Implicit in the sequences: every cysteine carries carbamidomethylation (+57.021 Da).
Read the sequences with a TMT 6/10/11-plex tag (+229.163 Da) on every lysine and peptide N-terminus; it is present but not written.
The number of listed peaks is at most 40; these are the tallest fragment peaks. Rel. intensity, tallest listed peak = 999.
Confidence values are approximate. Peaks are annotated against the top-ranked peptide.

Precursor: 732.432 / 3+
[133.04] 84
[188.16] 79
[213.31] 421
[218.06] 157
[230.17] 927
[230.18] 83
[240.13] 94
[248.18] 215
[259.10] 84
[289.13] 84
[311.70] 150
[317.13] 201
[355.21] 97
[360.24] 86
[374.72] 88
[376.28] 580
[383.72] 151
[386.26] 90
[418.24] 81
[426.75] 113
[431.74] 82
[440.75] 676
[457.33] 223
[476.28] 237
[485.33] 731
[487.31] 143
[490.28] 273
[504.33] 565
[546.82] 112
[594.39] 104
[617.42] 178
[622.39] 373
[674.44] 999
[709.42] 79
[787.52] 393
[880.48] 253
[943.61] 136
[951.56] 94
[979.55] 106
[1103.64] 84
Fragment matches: 376.28 is y1 | 504.33 is y2 | 617.42 is y3 | 674.44 is y4 | 787.52 is y5 | 943.61 is y7 | 1103.64 is y8 | 386.26 is b2 | 485.33 is b3 | 622.39 is b4 | 311.70 is b4 2+ | 709.42 is b5 | 355.21 is b5 2+ | 383.72 is b6 2+ | 880.48 is b7 | 440.75 is b7 2+ | 979.55 is b8 | 490.28 is b8 2+ | 546.82 is b9 2+ | 487.31 is y2-NH3 | 374.72 is b6-H2O 2+ | 431.74 is b7-H2O 2+ | 457.33 is a3 | 594.39 is a4 | 951.56 is a8 | 218.06 is int. CG | 259.10 is int. SGN | 317.13 is int. CGV | 133.04 is Imm-C(cam) | 230.17 is tag ion
Possible peptides:
1. VGVHSGNVLCGVIGLQK	secure, 99%
Modified residues: only the fixed ones
Elemental formula: C91[13C]8H169N25[15N]2O26S
Matched intensity: 85%
Cleavages seen: 14 of 16
Observed mass: 2194.274 Da

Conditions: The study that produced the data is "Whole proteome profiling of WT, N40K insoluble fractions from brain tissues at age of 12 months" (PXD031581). Species sampled: Mus musculus. The sample: run type: fraction series; material: hippocampus; time: 12 months of age; extract: RIPA-insoluble fraction (8 M urea, 2% SDS); tmt mix: wild type and N40K transgenic; fraction: 33. Protease: trypsin. Instrument and fragmentation method: Q Exactive HF, HCD.